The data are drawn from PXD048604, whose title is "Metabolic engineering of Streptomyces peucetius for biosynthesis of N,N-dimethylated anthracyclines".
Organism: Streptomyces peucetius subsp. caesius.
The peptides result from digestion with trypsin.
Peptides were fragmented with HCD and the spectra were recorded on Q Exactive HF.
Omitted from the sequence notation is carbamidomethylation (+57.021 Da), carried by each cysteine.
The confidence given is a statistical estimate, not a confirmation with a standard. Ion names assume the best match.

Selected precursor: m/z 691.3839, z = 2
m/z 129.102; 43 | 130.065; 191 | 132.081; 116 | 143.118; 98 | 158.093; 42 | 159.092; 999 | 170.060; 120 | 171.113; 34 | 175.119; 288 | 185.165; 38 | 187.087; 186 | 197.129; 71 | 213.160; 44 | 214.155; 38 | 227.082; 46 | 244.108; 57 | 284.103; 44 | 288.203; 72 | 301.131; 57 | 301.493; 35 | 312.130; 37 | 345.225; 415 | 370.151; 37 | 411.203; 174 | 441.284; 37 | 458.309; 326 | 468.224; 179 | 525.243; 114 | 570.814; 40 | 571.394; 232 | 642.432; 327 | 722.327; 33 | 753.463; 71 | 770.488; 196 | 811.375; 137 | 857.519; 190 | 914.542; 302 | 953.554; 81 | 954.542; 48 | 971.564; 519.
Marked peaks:
ion	m/z
int(LG-CO)	143.12
y1-NH3	158.09
Imm-W	159.09
int(LG)	171.11
y1	175.12
a2	197.13
int(WG)	244.11
y2	288.20
int(WGG)	301.13
y3	345.23
b3	411.20
y4-NH3	441.28
y4	458.31
b4	468.22
b5	525.24
y11-NH3^2+	570.81
y5	571.39
y6	642.43
b7-H2O	722.33
y7-NH3	753.46
y7	770.49
b8	811.38
y8	857.52
y9	914.54
y10-H2O	953.55
y10-NH3	954.54
y10	971.56
Hits:
1. [Gln->pyro-Glu]-QIWGGSQALLGLR (confidence 99%)
PTMs: cyclisation to pyroglutamate on the N-terminus
Chemical formula: C63H100N18O17
Calculated monoisotopic mass: 1380.7514 Da
Matched intensity: 84%
Observed mass: 1380.753 Da
Stretches of unproven order: Q1-W3